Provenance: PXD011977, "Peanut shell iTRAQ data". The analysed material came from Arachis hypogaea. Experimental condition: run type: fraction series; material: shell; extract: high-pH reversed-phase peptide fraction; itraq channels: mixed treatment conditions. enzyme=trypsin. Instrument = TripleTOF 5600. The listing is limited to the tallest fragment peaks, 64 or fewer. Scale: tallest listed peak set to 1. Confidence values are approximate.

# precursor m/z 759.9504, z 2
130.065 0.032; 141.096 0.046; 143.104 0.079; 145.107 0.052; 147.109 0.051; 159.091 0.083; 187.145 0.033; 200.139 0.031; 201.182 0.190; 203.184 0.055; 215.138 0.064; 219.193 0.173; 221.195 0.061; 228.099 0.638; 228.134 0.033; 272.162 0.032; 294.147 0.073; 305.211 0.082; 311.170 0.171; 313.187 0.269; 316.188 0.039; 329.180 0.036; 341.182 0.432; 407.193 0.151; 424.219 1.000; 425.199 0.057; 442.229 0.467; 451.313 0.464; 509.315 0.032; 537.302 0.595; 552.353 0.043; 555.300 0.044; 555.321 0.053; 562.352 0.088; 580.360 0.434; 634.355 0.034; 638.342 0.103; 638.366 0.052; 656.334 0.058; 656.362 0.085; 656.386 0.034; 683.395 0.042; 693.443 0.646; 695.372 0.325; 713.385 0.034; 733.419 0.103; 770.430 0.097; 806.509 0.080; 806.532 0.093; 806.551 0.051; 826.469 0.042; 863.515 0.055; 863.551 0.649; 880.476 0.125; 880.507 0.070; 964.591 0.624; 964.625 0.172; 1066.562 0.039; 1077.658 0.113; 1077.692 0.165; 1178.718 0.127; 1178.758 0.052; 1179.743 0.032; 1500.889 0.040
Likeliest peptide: [+42.0106]-ANLTLTGILEK[+304.2054]
Estimated confidence: 99%
Molecular formula: C61[13C]7H119N16[15N]O21 | Theoretical neutral mass: 1517.8972 Da | Matched intensity: 77% | Neutral mass: 1517.886 Da
Fragment annotation: 424.219 [b4-H2O], 863.551 [y5], 693.443 [y3], 228.099 [b2], 964.591 [y6], 537.302 [b5-H2O], 442.229 [b4], 451.313 [y1], 580.360 [y2], 341.182 [b3], 695.372 [b7-H2O], 313.187 [a3], 311.170 [int. NLT-H2O], 1077.692 [y7], 1178.718 [y8], 638.342 [b6-H2O], 806.532 [y4], 562.352 [y2-H2O], 656.362 [b6], 305.211 [tag ion], 215.138 [int. LT], 425.199 [b4-NH3], 555.321 [b5], 826.469 [b8], 316.188 [int. TLT], 329.180 [int. NLT], 713.385 [b7], 228.134 [int. NL], 187.145 [int. LT-CO], 272.162 [int. LTG], 200.139 [int. NL-CO]